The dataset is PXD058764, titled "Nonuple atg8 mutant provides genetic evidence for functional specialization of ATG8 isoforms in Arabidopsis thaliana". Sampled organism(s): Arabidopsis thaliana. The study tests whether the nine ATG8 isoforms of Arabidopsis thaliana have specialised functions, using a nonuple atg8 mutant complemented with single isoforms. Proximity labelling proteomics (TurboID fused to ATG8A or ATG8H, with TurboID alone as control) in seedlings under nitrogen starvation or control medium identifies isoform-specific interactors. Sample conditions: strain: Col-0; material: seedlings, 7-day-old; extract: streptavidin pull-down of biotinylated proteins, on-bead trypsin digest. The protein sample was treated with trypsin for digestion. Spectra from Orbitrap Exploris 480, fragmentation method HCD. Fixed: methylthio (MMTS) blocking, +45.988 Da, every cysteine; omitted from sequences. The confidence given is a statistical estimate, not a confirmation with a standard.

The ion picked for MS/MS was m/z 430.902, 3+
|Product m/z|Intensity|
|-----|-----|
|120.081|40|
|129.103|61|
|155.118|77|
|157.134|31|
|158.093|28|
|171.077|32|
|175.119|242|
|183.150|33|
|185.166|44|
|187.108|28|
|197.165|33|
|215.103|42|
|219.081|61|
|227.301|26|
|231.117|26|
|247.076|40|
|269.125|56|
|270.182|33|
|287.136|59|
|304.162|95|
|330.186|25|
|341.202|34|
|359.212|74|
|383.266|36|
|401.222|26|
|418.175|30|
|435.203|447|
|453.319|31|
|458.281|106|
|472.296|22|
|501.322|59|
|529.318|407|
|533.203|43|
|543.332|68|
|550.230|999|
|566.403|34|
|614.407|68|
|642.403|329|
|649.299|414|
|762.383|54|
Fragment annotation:
  175.12 y1
  304.16 y2
  435.20 y3
  550.23 y4
  649.30 y5
  762.38 y6
  359.21 b3
  458.28 b4
  529.32 b5
  642.40 b6
  158.09 y1-NH3
  287.14 y2-NH3
  418.18 y3-NH3
  533.20 y4-NH3
  341.20 b3-H2O
  501.32 a5
  614.41 a6
  187.11 int(VD-CO)
  215.10 int(VD)
  219.08 int(DM-CO)
  231.12 int(MV)
  247.08 int(DM)
  270.18 int(VVA)
  330.19 int(MVV)
  383.27 int(VVAL)
  401.22 int(MVVA)
Hits: {"KMVVALVDMER": 0.99}
Matched intensity: 87%; Cleavages seen: 8 of 10; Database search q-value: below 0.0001; Residues the ladder does not order: K1-V3